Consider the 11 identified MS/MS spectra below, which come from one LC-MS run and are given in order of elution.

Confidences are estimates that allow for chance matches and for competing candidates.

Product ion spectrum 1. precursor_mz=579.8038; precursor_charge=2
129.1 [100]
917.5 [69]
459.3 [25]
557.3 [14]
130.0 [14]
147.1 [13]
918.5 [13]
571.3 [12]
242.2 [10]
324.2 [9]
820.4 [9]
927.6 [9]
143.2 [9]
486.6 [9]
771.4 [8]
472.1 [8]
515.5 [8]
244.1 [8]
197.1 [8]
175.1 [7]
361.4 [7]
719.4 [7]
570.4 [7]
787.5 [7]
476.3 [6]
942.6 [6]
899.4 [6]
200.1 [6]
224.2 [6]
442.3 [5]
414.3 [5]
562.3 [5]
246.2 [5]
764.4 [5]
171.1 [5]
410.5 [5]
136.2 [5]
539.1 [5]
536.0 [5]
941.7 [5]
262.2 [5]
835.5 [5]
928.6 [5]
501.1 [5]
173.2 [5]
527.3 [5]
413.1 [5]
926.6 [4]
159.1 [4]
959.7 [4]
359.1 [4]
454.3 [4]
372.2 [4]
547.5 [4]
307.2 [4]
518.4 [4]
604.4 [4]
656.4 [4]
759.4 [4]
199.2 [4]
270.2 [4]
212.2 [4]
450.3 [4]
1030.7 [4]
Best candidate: KIPTDQDVDK
Chance of being right: 0.99
Backbone bonds with an ion: 9 of 9 | From protein: Flagellar motor switch protein FliN (fliN, P57183)
Fragment matches: 129.1 y1-H2O; 917.5 y8; 459.3 y8++ or y4-NH3; 147.1 y1; 918.5 y8 13C; 242.2 b2; 820.4 y7; 244.1 y2-H2O; 361.4 y3; 719.4 y6; 476.3 y4; 899.4 y8-H2O; 224.2 b2-H2O; 262.2 y2; 604.4 y5; 1030.7 y9

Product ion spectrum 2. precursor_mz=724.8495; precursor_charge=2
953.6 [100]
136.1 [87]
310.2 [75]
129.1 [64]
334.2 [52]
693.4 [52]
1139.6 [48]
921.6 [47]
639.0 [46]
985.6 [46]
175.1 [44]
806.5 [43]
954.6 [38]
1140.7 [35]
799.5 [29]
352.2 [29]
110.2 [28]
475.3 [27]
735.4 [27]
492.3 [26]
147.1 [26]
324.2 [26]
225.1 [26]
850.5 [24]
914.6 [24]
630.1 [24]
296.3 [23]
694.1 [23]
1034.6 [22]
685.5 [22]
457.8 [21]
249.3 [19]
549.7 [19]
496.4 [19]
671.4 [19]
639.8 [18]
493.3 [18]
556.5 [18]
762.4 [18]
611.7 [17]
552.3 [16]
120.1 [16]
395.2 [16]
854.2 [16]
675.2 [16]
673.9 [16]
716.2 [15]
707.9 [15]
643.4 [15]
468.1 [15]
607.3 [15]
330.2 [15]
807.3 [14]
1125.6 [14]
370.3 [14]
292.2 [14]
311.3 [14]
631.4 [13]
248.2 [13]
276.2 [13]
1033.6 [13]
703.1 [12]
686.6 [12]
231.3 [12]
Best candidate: TAHWFTDDTAKR
Chance of being right: 0.99
Backbone bonds with an ion: 6 of 11 | From protein: Transketolase (tkt, P57195)
Fragment matches: 953.6 y8; 310.2 b3; 1139.6 y9; 639.0 y10++; 175.1 y1; 806.5 y7; 954.6 y8 13C; 1140.7 y9 13C; 110.2 imm H; 475.3 y4; 496.4 b4; 120.1 imm F; 716.2 p-H2O++; 643.4 b5; 807.3 y7 13C; 292.2 b3-H2O

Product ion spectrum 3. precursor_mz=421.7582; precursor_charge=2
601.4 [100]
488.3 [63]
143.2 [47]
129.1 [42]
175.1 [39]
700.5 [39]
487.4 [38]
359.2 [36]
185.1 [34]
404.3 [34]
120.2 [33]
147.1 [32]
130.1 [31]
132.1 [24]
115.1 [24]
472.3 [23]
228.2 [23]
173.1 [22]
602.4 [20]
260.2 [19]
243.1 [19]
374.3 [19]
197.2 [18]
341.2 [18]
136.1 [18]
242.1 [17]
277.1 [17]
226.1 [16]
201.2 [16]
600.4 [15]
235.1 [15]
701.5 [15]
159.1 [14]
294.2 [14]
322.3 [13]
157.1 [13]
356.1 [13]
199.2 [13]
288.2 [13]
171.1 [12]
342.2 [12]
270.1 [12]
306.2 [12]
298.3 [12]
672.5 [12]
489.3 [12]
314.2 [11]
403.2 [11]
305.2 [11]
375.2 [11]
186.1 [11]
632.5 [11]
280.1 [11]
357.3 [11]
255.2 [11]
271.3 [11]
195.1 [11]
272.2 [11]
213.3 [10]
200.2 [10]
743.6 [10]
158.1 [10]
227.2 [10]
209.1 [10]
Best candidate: NQLINLK
Chance of being right: 0.90
Backbone bonds with an ion: 5 of 6 | From protein: Phosphoenolpyruvate-protein phosphotransferase (ptsI, Q9WXI6)
Fragment matches: 129.1 y1-H2O; 487.4 y4; 147.1 y1; 260.2 y2; 243.1 b2; 374.3 y3; 226.1 b2-NH3; 600.4 y5; 356.1 b3

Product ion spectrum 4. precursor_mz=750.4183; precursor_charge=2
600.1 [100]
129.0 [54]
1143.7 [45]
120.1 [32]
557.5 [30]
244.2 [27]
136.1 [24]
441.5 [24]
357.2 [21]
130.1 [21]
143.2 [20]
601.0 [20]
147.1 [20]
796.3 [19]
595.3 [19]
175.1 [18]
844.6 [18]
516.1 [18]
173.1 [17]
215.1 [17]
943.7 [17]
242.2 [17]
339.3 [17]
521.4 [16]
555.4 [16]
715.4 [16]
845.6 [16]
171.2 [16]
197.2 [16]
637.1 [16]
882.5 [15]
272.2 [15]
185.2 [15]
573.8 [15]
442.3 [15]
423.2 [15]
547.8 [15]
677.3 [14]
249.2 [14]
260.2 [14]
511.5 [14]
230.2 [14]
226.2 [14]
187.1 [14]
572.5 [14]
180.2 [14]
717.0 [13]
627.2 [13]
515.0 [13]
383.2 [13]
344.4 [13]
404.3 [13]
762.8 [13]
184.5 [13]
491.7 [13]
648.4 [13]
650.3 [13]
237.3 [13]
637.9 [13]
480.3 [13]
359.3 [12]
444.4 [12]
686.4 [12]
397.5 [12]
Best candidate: EAKDLVESAPTVLK
Chance of being right: 0.99
Backbone bonds with an ion: 7 of 13 | From protein: Large ribosomal subunit protein bL12 (rplL, P57147)
Fragment matches: 129.0 y1-H2O; 557.5 y5; 147.1 y1; 844.6 y8; 173.1 a2; 943.7 y9 or b9; 242.2 y2-H2O; 715.4 y7; 260.2 y2; 359.3 y3; 444.4 b4

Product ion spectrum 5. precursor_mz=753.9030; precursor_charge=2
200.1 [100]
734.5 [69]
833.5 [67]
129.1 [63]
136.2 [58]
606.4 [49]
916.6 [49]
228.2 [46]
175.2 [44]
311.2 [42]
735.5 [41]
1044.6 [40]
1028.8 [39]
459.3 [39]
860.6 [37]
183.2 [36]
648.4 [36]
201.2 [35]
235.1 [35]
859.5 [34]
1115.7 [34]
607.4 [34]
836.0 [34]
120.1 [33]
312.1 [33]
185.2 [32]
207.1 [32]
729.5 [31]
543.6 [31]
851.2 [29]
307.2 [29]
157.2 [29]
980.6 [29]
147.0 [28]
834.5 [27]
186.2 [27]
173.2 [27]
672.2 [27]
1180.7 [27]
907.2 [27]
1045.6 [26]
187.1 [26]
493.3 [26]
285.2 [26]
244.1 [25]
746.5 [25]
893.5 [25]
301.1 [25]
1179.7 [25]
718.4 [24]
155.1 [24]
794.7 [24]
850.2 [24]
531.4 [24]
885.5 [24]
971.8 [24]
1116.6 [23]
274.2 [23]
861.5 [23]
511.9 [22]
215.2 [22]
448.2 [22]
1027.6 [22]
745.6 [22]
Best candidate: SFLGKDPGVISVC[Carbamidomethyl]K
Chance of being right: 0.90
Backbone bonds with an ion: 6 of 13 | From protein: Transaldolase (tal, P57194)
Fragment matches: 129.1 y1-H2O; 606.4 y5; 648.4 b6; 235.1 b2; 859.5 y8; 120.1 imm F; 207.1 a2; 307.2 y2; 147.0 y1; 493.3 y4

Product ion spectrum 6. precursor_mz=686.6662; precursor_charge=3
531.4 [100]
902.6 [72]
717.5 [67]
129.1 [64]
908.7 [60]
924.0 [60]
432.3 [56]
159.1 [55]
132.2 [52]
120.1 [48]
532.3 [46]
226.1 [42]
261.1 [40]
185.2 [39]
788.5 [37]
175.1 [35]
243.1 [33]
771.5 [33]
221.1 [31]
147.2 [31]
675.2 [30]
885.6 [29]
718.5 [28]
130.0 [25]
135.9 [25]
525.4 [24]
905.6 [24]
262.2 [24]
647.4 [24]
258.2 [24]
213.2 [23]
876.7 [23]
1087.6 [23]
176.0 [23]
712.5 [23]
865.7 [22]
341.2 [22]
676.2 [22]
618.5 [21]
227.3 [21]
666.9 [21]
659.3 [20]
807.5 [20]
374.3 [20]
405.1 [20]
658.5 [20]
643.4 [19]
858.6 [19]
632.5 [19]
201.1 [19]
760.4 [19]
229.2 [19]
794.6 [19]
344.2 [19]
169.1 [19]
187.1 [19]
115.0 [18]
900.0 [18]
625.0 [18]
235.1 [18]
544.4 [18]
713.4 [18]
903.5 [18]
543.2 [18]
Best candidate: NQSDIDHIM[Oxidation]IDLDGTINK
Chance of being right: 0.99
Backbone bonds with an ion: 8 of 17 | From protein: Enolase (eno, P57492)
Fragment matches: 129.1 y1-H2O; 908.7 y16++; 226.1 b2-NH3; 261.1 y2; 243.1 b2; 147.2 y1; 647.4 y6; 807.5 y14++; 374.3 y3; 760.4 y7; 625.0 y11++

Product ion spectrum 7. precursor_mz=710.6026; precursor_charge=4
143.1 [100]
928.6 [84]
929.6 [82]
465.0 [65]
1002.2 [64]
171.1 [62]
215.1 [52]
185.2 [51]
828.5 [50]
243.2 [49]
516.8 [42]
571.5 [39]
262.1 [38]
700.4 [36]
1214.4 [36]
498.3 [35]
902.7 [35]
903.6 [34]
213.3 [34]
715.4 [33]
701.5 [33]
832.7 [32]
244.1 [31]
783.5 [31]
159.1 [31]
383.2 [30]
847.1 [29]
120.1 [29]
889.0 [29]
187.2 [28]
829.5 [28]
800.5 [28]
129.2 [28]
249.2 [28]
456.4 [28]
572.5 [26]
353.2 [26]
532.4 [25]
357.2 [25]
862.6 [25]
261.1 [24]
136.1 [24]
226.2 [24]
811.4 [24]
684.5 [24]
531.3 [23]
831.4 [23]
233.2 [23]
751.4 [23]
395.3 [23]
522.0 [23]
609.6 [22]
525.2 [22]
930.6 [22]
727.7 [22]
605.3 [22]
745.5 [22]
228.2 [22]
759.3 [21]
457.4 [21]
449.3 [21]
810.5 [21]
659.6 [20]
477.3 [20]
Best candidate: AVIESENSAERDQLLENLQEGMHVK
Chance of being right: 0.90
Backbone bonds with an ion: 7 of 24 | From protein: Small ribosomal subunit protein bS1 (rpsA, P57395)
Fragment matches: 143.1 a2; 171.1 b2; 828.5 y7; 571.5 y5; 700.4 y6; 1214.4 y21++; 715.4 b13++; 383.2 y3; 829.5 y7 13C; 129.2 y1-H2O; 811.4 y7-NH3; 395.3 b4-H2O; 228.2 y2-H2O; 810.5 y7-H2O

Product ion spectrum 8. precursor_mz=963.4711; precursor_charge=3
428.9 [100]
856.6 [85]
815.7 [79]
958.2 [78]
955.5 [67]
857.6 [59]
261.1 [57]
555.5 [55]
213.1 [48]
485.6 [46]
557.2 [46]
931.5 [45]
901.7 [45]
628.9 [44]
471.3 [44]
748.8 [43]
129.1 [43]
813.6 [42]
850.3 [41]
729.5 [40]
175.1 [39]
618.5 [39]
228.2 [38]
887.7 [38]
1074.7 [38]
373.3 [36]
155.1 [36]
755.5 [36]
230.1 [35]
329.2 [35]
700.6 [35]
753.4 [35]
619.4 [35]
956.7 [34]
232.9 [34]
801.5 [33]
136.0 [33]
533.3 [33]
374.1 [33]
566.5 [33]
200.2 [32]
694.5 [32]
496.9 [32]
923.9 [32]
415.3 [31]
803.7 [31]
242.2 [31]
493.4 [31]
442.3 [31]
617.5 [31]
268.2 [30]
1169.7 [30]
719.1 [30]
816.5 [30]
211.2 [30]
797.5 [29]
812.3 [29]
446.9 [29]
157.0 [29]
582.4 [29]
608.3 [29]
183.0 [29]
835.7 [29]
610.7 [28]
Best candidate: QEHGNYTQTSIPGIFAAGDVIDHVYR
Chance of being right: 0.90
Backbone bonds with an ion: 6 of 25 | From protein: Thioredoxin reductase (trxB, P57399)
Fragment matches: 815.7 y15++; 901.7 y7; 175.1 y1; 230.1 a2; 136.0 imm Y; 566.5 b5; 812.3 b7-H2O or b23-H2O+++; 157.0 y1-H2O; 608.3 y11++; 610.7 y17+++

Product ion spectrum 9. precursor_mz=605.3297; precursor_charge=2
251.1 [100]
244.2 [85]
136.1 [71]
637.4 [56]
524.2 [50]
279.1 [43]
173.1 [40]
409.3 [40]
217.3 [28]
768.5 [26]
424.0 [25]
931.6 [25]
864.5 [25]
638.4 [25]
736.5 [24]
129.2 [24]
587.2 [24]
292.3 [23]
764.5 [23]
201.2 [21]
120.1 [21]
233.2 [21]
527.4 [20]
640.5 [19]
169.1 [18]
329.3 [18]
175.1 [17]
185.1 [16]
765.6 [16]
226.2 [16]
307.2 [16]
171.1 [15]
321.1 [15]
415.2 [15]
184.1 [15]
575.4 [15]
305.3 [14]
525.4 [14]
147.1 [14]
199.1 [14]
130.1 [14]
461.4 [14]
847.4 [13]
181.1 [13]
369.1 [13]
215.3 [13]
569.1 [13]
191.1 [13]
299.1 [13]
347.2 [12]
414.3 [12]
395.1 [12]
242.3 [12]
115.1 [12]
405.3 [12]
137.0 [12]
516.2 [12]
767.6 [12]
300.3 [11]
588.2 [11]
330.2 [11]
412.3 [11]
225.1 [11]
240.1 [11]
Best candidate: DYYQILGIPK
Chance of being right: 0.99
Backbone bonds with an ion: 7 of 9 | From protein: Chaperone protein DnaJ (dnaJ, O32465)
Fragment matches: 251.1 a2; 244.2 y2; 136.1 imm Y; 279.1 b2; 768.5 y7; 931.6 y8; 129.2 y1-H2O; 527.4 y5; 640.5 y6; 226.2 y2-H2O; 147.1 y1; 414.3 y4

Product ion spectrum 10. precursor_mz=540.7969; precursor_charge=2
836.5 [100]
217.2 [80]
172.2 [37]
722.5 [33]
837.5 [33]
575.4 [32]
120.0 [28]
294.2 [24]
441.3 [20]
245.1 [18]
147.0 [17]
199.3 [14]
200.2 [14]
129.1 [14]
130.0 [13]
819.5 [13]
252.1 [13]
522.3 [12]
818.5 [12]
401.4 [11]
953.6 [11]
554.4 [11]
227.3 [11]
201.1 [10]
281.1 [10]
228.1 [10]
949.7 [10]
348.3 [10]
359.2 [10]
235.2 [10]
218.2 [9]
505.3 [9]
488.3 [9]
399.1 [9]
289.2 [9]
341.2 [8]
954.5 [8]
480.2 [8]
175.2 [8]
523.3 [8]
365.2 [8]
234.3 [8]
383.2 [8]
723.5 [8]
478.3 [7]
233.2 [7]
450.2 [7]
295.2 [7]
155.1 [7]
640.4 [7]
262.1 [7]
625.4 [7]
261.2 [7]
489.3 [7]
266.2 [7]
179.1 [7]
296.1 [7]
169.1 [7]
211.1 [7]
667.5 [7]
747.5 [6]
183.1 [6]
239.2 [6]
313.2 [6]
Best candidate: MINFSSLLR
Chance of being right: 0.99
Backbone bonds with an ion: 6 of 8 | From protein: Flagellar biosynthesis protein FlhA (flhA, P57335)
Fragment matches: 836.5 y7; 217.2 a2; 722.5 y6; 837.5 y7 13C; 575.4 y5; 120.0 imm F; 245.1 b2; 819.5 y7-NH3; 818.5 y7-H2O; 401.4 y3; 227.3 b2-H2O; 949.7 y8; 359.2 b3; 488.3 y4 or b4-H2O; 341.2 b3-H2O; 175.2 y1; 723.5 y6 13C; 478.3 a4

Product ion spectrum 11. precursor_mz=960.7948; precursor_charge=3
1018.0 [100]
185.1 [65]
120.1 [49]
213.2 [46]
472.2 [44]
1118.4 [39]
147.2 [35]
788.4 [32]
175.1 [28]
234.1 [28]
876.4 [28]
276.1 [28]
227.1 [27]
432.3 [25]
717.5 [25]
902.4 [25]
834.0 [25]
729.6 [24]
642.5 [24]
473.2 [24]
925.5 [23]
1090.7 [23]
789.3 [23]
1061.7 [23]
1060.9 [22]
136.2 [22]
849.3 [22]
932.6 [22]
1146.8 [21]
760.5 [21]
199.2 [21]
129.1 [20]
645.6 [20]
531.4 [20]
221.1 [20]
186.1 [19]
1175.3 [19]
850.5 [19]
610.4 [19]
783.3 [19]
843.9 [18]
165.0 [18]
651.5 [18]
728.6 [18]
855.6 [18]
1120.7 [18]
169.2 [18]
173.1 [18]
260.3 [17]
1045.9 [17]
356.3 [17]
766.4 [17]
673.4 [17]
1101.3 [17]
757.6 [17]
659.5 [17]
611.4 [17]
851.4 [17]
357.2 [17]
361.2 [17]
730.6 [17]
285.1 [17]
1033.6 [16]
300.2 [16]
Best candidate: LGFQSINSPEIEDEYHNFDALNISK
Chance of being right: 0.90
Backbone bonds with an ion: 5 of 24 | From protein: Phenylalanine--tRNA ligase alpha subunit (pheS, P57229)
Fragment matches: 1018.0 y17++; 120.1 imm F; 1118.4 y19++ or b19++; 147.2 y1; 234.1 y2; 1060.9 y18++ or b18++; 136.2 imm Y; 760.5 y7 or b7; 129.1 y1-H2O; 645.6 y6; 783.3 y13++; 300.2 b3-H2O

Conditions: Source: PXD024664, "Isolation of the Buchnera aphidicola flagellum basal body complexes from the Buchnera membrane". Species: Buchnera aphidicola str. APS (Acyrthosiphon pisum). Digestion of the proteins employed trypsin. Instrument of acquisition: Orbitrap Fusion. Low-resolution MS/MS; allow 0.5 m/z on fragment masses.